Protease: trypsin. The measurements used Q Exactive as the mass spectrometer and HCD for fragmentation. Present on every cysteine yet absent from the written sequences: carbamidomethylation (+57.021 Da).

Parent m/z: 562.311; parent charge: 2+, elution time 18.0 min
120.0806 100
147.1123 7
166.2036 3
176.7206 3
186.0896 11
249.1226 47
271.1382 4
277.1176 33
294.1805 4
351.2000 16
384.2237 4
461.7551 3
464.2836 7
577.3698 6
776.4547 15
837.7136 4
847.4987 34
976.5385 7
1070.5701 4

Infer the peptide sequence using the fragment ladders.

Taking the precursor at m/z 562.311 with its charge of 2+, we get a neutral mass of 1122.607 Da.

Stepping through the y ions from the C-terminus, beginning from water plus a proton (19.018):
y1 147.1123: +128.0945 = K
y2 294.1805: +147.0682 = F
y3 351.2000: +57.0195 = G
y4 464.2836: +113.0836 = L/I
y5 577.3698: +113.0862 = L/I
y7 776.4547: +199.0849 = tentatively A + Q, order unknown
y8 847.4987: +71.0440 = A
y9 976.5385: +129.0398 = E
Last y ion to MH+: 147.08 = F

Result: FEA[199.0849 Da]LLGFK, incomplete where a mass is shown. Read L as L or I.

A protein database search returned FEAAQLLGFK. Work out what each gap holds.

199.0849 Da is AQ, whose residues add up to 199.096.
The whole peptide comes to 1122.607 Da, against 1122.607 measured.

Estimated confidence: 99%
Ion assignments:
  120.0806 immonium F
  249.1226 a2
  847.4987 y8
  277.1176 b2
  351.2000 y3
  776.4547 y7
  464.2836 y4
  147.1123 y1
  976.5385 y9
  577.3698 y5
  271.1382 internal-AAQ
  384.2237 internal-AAQL
  294.1805 y2